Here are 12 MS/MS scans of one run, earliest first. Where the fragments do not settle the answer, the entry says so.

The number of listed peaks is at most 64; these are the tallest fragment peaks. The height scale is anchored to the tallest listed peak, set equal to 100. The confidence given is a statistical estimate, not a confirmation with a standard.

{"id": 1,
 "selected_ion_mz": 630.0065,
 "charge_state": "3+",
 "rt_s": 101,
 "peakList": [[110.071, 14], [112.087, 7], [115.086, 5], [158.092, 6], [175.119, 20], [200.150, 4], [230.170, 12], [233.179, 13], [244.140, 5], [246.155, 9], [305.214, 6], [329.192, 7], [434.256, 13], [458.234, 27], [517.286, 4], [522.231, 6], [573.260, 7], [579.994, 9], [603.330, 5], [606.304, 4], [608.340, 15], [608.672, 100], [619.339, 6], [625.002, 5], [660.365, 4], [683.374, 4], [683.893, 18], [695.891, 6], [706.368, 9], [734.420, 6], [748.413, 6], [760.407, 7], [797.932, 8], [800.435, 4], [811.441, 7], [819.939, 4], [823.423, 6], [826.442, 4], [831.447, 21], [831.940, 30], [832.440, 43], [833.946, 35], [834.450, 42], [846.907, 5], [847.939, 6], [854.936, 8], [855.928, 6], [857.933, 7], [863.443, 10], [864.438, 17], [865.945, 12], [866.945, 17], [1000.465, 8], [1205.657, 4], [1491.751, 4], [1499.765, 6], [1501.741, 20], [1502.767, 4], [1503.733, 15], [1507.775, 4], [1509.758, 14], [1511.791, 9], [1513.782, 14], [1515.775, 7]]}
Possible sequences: {"(tmtpro)-EGQSLK(tmtpro)DEM(ox)AR": 0.90}
Protein: Glial fibrillary acidic protein (GFAP, P14136)
Cleavage: one end was not made by the enzyme
Interpreted peaks: y1 at 175.12, y2 at 246.16, y4 at 522.23, b1 at 434.26, b3 at 619.34, b4 at 706.37, b7 2+ at 683.89, b8 2+ at 748.41, y1-NH3 at 158.09, y3-CH4SO at 329.19, y4-CH4SO at 458.23, y5-CH4SO at 573.26, parent-CH4SO 3+ at 608.67, imm(R-NH3) at 112.09, whole tag at 305.21

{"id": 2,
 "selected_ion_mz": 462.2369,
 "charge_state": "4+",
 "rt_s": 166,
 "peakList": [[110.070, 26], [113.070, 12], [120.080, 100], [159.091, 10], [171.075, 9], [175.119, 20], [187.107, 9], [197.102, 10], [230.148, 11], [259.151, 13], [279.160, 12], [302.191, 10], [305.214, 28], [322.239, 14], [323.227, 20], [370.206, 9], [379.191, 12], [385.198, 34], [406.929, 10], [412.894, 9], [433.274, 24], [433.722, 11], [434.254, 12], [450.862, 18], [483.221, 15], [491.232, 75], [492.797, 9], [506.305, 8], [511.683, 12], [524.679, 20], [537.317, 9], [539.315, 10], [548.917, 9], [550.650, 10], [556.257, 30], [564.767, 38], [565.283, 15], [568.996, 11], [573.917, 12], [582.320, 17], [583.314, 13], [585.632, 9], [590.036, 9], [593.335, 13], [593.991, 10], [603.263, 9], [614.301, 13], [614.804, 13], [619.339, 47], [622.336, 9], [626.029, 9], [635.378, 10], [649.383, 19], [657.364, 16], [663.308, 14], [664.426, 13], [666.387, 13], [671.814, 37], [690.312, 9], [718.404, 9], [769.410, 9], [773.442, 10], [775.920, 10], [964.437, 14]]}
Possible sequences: {"(tmtpro)-QADVFPDRD(-h2o)HFGR": 0.65, "(tmtpro)-QADVFPD(-h2o)RDHFGR": 0.10, "another sequence or form": 0.25}
Positional isomers that this scan does not fully resolve.
Interpreted peaks (first sequence): y1 at 175.12, y6 2+ at 385.20, y8 2+ at 491.23, y9 2+ at 564.77, y10 2+ at 614.30, y11 2+ at 671.81, b1 at 433.27, b3 at 619.34, b4 at 718.40, y8-NH3 at 964.44, y9-NH3 2+ at 556.26, y11-NH3 2+ at 663.31, PDRD(-h2o)H internal at 603.26, imm(H) at 110.07, imm(F) at 120.08, whole tag at 305.21, y10 2+ isotope at 614.80

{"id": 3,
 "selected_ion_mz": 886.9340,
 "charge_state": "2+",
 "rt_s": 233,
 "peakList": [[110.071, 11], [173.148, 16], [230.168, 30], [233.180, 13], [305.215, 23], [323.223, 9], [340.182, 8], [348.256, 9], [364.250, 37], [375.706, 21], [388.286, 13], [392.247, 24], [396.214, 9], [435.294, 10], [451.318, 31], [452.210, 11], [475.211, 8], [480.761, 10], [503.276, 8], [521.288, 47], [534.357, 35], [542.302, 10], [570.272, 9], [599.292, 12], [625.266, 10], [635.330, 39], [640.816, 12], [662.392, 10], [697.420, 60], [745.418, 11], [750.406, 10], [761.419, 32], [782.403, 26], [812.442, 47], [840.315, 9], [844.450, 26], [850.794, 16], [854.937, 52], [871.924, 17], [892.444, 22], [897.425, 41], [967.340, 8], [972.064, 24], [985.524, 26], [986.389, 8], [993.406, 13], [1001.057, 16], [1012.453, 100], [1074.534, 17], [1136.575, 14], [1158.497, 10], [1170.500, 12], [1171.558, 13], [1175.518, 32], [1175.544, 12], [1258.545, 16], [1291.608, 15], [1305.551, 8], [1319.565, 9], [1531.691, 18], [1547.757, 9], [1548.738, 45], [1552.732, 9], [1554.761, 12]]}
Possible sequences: {"(tmtpro)-SENFDDYM(ox)K(tmtpro)": 0.99}
Cleavage: one end was not made by the enzyme
Interpreted peaks: y1 at 451.32, y3 at 761.42, b1 at 392.25, b2 at 521.29, b3 at 635.33, b4 at 782.40, b5 at 897.43, b6 at 1012.45, b7 at 1175.52, y2-CH4SO at 534.36, y3-CH4SO at 697.42, y4-CH4SO at 812.44, b2-H2O at 503.28, b7-NH3 at 1158.50, b8-CH4SO at 1258.55, a1 at 364.25, parent-CH4SO 2+ at 854.94, whole tag at 305.22

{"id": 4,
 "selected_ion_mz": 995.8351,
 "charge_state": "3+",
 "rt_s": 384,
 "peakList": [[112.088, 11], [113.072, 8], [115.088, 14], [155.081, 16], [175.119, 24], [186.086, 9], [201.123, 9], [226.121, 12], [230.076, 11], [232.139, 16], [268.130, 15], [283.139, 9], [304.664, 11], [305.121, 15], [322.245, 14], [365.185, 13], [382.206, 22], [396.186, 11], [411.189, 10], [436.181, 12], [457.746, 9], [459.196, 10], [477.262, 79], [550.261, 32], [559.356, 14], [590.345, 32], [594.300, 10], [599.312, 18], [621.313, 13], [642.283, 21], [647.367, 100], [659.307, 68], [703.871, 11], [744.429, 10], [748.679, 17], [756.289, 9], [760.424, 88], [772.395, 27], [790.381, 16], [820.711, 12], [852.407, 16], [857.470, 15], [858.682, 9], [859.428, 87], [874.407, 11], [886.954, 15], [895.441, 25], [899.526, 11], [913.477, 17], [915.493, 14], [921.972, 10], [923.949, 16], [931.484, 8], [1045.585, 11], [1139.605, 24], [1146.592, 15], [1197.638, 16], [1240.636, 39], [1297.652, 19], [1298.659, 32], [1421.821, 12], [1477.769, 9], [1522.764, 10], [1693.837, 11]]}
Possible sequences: {"(tmtpro)-GDIGPP(ox)GPQGPP(ox)GPQGPNGLSIP(ox)GEQGR": 0.65, "(tmtpro)-GDIGP(ox)PGPQGPP(ox)GPQGPNGLSIP(ox)GEQGR": 0.05, "another sequence or form": 0.30}
Positional isomers that this scan does not fully resolve.
Interpreted peaks (first sequence): y1 at 175.12, y2 at 232.14, y6 at 659.31, y7 at 772.40, y8 at 859.43, y12 at 1240.64, y13 at 1297.65, y15 at 1522.76, y16 2+ at 790.38, y18 2+ at 895.44, y19 2+ at 923.95, b2 at 477.26, b3 at 590.35, b4 at 647.37, b5 at 744.43, b6 at 857.47, b9 at 1139.61, y6-NH3 at 642.28, GP internal at 155.08, QG internal at 186.09, LS internal at 201.12, GPP(ox) internal at 268.13, GPQ internal at 283.14, PNGL internal at 382.21, P(ox)GPQ internal at 396.19, PP(ox)GPQG internal at 550.26, imm(R-NH3) at 112.09

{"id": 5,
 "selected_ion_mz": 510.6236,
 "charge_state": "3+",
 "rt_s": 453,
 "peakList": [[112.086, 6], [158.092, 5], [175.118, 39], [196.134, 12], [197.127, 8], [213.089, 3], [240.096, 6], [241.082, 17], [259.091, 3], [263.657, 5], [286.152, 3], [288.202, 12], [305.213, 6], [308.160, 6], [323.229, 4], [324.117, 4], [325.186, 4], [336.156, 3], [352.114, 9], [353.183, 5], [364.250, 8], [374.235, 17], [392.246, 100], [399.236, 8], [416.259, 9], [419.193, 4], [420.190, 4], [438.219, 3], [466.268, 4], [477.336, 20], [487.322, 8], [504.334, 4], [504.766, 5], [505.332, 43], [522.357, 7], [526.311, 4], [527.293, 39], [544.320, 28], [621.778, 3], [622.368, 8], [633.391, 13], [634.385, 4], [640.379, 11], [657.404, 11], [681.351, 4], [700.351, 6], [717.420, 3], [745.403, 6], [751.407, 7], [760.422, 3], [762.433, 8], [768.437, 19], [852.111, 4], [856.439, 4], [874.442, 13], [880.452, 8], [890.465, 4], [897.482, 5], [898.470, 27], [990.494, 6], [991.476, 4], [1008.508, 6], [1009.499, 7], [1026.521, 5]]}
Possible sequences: {"(tmtpro)-SIQEE(-h2o)LQQLR": 0.90}
Protein: Plectin (PLEC, Q15149)
Interpreted peaks: y1 at 175.12, y2 at 288.20, y3 at 416.26, y4 at 544.32, y5 at 657.40, y6 at 768.44, y7 at 897.48, b1 at 392.25, b2 at 505.33, b3 at 633.39, b4 at 762.43, y1-NH3 at 158.09, y3-NH3 at 399.24, y4-H2O at 526.31, y4-NH3 at 527.29, y5-NH3 at 640.38, y6-NH3 at 751.41, y7-NH3 at 880.45, y8-NH3 at 1008.51, y8-NH3 2+ at 504.77, b2-H2O at 487.32, b4-NH3 at 745.40, b5-NH3 at 856.44, a1 at 364.25, a2 at 477.34, EE(-h2o) internal at 241.08, E(-h2o)LQ internal at 353.18, imm(R-NH3) at 112.09, whole tag at 305.21

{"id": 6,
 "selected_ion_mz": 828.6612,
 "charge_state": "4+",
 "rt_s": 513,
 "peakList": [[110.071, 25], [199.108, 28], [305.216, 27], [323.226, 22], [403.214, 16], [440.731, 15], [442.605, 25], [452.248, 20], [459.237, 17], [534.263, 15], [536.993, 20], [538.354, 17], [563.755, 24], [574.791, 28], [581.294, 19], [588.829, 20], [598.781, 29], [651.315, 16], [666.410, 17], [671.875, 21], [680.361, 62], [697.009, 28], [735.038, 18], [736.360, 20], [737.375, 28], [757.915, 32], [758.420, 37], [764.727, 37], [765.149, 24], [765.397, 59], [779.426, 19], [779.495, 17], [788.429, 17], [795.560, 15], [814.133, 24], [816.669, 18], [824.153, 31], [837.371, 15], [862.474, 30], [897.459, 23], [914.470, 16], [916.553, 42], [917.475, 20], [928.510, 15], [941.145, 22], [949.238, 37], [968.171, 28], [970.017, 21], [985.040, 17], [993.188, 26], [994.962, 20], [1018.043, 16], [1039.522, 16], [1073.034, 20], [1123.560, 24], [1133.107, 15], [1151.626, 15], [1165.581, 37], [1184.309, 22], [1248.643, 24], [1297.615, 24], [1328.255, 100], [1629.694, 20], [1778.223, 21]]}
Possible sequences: {"(tmtpro)-M(ox)EVGPTMVGDEQSDPELMQHLGASK(tmtpro) selected as M+1": 0.90}
Protein: GTP cyclohydrolase 1 feedback regulatory protein (GCHFR, P30047)
Interpreted peaks: y2 at 538.35, y4 at 666.41, y5 at 779.50, y6 at 916.55, y11 2+ at 757.92, y16 3+ at 697.01, b1 at 452.25, b2 at 581.29, b3 at 680.36, b4 at 737.38, b8 at 1165.58, y14-NH3 2+ at 914.47, b6-H2O at 917.48, parent-NH3 4+ at 824.15, imm(H) at 110.07, whole tag at 305.22, y11 2+ isotope at 758.42

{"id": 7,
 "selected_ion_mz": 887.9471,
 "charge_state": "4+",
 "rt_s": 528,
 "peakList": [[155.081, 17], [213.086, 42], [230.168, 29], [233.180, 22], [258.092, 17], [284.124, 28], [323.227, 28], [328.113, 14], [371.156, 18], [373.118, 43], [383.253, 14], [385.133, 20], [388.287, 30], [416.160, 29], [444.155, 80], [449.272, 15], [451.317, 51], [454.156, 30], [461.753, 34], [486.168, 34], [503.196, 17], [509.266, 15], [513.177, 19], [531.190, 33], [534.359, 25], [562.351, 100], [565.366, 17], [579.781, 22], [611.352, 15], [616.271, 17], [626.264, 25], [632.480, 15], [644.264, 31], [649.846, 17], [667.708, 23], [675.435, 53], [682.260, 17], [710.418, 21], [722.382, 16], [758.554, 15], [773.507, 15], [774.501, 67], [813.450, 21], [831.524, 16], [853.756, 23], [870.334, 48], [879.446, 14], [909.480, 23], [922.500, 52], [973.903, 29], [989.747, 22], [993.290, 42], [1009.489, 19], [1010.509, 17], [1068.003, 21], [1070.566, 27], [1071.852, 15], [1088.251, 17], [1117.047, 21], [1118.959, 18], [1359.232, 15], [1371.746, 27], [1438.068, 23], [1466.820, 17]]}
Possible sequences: {"(tmtpro)-SGIIVGPDDSAVDMDEC(cam)K(tmtpro)EPDVC(cam)K(tmtpro)": 0.90}
Protein: Fibrillin-1 (FBN1, P35555)
Cleavage: one end was not made by the enzyme
Interpreted peaks: y1 at 451.32, y2 at 611.35, y3 at 710.42, y5 at 922.50, y5 2+ at 461.75, y13 2+ at 1117.05, b2 at 449.27, b3 at 562.35, b4 at 675.44, b5 at 774.50, b6 at 831.52, y7-NH3 at 1466.82, a3 at 534.36, PDD internal at 328.11, GPDD internal at 385.13, EC(cam)K(tmtpro) internal at 722.38

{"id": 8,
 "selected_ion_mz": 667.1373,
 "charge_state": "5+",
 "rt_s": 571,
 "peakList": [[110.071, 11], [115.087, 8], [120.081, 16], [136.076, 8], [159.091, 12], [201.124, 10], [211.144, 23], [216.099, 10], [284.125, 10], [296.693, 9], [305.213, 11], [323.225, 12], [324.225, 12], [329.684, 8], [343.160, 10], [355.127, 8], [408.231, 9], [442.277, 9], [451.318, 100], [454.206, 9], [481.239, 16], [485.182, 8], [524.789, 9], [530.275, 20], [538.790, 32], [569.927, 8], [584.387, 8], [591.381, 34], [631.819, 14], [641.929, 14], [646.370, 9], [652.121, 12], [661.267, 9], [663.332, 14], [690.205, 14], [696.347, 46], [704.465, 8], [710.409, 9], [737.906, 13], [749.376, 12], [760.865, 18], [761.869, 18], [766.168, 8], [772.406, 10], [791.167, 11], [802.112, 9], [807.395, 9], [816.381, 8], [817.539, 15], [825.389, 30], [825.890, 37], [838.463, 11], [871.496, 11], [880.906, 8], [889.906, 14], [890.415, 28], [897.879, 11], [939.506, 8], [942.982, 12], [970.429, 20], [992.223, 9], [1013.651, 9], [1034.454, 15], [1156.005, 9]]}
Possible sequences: {"(tmtpro)-EYLQTHWEEEEC(cam)Q(deam)QDVSLLRK(tmtpro) selected as M+2": 0.50, "(tmtpro)-EYLQTHWEEEEC(cam)QQ(deam)DVSLLRK(tmtpro) selected as M+2": 0.35}
Protein: Enolase-phosphatase E1 (ENOPH1, Q9UHY7)
Interpreted peaks (first sequence): y1 at 451.32, b3 at 710.41, b4 at 838.46, b5 at 939.51, b6 2+ at 538.79, b7 2+ at 631.82, b8 2+ at 696.35, b9 2+ at 760.87, b10 2+ at 825.39, b11 2+ at 889.91, b13 2+ at 1034.45, b15 2+ at 1156.01, b6-NH3 2+ at 530.28, b10-H2O 2+ at 816.38, b11-H2O 2+ at 880.91, parent-NH3 5+ at 663.33, SL internal at 201.12, QDV internal at 343.16, imm(H) at 110.07, imm(Y) at 136.08, imm(W) at 159.09, whole tag at 305.21, b10 2+ isotope at 825.89, b11 2+ isotope at 890.42

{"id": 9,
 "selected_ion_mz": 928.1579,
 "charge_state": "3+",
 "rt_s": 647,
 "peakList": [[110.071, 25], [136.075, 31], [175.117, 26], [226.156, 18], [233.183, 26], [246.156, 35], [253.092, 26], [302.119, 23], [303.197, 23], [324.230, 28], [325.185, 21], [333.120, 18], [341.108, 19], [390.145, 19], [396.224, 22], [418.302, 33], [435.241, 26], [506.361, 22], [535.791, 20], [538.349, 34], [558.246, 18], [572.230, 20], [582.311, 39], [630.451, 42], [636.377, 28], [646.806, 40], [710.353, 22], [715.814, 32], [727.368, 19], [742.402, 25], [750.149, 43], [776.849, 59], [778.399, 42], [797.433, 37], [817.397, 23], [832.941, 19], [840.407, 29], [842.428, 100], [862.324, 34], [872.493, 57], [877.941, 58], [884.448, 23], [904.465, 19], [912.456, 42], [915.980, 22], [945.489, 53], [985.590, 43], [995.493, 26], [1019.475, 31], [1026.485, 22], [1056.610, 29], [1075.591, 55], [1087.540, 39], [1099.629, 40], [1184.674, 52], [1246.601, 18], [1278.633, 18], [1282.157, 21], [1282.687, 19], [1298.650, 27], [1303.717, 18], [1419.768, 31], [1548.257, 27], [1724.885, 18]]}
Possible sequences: {"(tmtpro)-IVITGDGDIDHDQALAQ(deam)AIREAR": 0.25, "(tmtpro)-IVITGDGDIDHDQALAQAIR(cit)EAR": 0.05, "another sequence or form": 0.70}
Positional isomers that this scan does not fully resolve.
Interpreted peaks (first sequence): y1 at 175.12, y2 at 246.16, y10 at 1099.63, y19 2+ at 1026.49, b1 at 418.30, b3 at 630.45, b8 at 1075.59, b10 at 1303.72, b12 2+ at 778.40, b13 2+ at 842.43, b14 2+ at 877.94, imm(H) at 110.07

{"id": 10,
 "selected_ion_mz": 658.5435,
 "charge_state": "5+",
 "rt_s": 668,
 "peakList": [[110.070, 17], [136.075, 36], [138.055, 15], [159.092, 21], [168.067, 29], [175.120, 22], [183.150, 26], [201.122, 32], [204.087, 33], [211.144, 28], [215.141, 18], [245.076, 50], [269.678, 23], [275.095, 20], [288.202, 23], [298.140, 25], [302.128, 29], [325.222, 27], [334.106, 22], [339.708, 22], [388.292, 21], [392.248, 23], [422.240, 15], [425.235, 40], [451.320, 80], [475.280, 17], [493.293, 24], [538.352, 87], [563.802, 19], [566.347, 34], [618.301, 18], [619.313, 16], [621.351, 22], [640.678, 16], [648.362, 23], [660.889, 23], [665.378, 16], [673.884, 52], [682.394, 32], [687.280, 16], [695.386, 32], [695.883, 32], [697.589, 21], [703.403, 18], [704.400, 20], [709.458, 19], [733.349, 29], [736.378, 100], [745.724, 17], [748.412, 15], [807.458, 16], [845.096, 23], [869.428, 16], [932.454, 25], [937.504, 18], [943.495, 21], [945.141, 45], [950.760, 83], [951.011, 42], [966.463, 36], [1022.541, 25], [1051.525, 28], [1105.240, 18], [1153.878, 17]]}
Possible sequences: {"(tmtpro)-STQDLSDVSMDEVGIPLRN(deam)TERSK(tmtpro) selected as M+2": 0.70, "another sequence or form": 0.30}
Interpreted peaks: y1 at 451.32, y2 at 538.35, y2 2+ at 269.68, y9 2+ at 703.40, b1 at 392.25, b2 at 493.29, b3 at 621.35, b4 at 736.38, b7 at 1051.53, y6-NH3 at 1022.54, y14-H2O 2+ at 951.01, b2-H2O at 475.28, SMD internal at 334.11

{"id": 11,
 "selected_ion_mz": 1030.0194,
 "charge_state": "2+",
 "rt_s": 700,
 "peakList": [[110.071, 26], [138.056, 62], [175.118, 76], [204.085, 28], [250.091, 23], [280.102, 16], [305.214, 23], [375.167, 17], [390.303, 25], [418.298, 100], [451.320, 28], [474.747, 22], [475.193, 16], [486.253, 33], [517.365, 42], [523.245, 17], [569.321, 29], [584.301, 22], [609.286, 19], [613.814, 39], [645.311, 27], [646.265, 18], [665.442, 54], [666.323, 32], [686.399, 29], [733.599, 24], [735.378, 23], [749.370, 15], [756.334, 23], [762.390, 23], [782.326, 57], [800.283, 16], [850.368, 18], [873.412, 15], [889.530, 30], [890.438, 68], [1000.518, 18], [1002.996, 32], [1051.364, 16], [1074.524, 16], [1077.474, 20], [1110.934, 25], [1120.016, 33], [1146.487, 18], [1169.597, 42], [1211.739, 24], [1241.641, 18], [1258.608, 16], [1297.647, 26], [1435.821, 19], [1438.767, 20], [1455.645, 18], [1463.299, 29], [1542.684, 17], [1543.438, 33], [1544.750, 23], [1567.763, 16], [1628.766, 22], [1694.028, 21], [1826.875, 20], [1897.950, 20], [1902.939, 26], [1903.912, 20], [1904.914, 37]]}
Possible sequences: {"(tmtpro)-LVSSSEFDQVLMEDR": 0.70, "another sequence or form": 0.30}
Interpreted peaks: y1 at 175.12, y6 at 762.39, y7 at 890.44, y12 at 1455.65, y13 at 1542.68, b1 at 418.30, b2 at 517.37, b8 at 1169.60, b9 at 1297.65, y7-NH3 at 873.41, a1 at 390.30, whole tag at 305.21

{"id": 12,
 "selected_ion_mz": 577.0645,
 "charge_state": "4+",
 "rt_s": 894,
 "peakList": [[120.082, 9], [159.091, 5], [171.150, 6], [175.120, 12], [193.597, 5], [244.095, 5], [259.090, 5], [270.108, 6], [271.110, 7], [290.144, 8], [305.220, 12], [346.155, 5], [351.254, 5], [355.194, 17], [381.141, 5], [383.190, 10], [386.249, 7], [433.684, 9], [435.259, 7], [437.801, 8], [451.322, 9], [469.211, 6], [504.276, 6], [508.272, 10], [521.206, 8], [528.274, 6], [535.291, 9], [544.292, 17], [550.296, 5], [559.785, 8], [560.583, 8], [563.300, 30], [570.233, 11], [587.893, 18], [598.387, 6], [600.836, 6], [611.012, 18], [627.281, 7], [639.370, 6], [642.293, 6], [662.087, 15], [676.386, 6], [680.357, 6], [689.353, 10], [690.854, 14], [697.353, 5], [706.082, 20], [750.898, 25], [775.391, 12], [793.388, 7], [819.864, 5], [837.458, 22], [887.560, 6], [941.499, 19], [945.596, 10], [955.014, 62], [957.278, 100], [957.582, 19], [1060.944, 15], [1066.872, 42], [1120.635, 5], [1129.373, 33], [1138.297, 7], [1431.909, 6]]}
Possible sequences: {"(tmtpro)-EEIQPGDIVIIDQFIDR selected as M+1": 0.75, "another sequence or form": 0.25}
Interpreted peaks: y1 at 175.12, y2 at 290.14, y4 at 550.30, y6 at 793.39, y13 2+ at 750.90, b2 at 563.30, b3 at 676.39, b6-NH3 at 941.50, imm(F) at 120.08

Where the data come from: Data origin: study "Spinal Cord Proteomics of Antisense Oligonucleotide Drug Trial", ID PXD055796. The sample was sourced from Homo sapiens. The digest was prepared with trypsin. The instrument was Orbitrap Astral, and the fragmentation method was HCD.